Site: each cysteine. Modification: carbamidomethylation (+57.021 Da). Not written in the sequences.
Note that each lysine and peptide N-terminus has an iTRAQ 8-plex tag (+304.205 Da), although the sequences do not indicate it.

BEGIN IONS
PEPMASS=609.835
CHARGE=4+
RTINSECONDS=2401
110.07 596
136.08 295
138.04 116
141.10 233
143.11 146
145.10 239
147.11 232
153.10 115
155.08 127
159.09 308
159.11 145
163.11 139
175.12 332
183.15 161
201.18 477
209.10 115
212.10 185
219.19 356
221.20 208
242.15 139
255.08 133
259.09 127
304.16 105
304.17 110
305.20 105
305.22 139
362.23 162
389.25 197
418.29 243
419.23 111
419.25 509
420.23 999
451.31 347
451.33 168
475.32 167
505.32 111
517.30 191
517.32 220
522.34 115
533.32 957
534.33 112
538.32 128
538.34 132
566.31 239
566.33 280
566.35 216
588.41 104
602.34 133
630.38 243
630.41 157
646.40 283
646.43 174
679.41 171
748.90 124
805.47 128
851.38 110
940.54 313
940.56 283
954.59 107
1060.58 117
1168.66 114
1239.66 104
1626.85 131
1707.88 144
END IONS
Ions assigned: 175.12: y1 +R | 389.25: y3 +LT | 517.30: y4 +Q | 630.38: y5 +L | 940.56: y8 +PNV | 1168.66: y10 +ID | 420.23: b1 +N[+0.9840] | 533.32: b2 +L | 646.40: b3 +I | 1060.58: b7 | 748.90: b11^2 | 1707.88: b13 +PN | 505.32: a2 | 110.07: immonium H
Likeliest peptide: N[+0.9840]LILQ[+0.9840]GDAHIDPNVLQLTR (very likely)
Calculated monoisotopic mass: 2435.3327 Da
Explained intensity: 34%
Bond coverage: 11 of 18
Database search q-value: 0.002
Neutral mass: 2435.311 Da
Stretches of unproven order: L4-D7, A8-H9, I10-D11, P12-N13, L17-T18

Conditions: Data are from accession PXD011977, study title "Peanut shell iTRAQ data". This sample is of Arachis hypogaea origin. Experimental condition: run type: fraction series; material: shell; extract: high-pH reversed-phase peptide fraction; itraq channels: mixed treatment conditions. Protease for the digest: trypsin. Instrument of acquisition: TripleTOF 5600.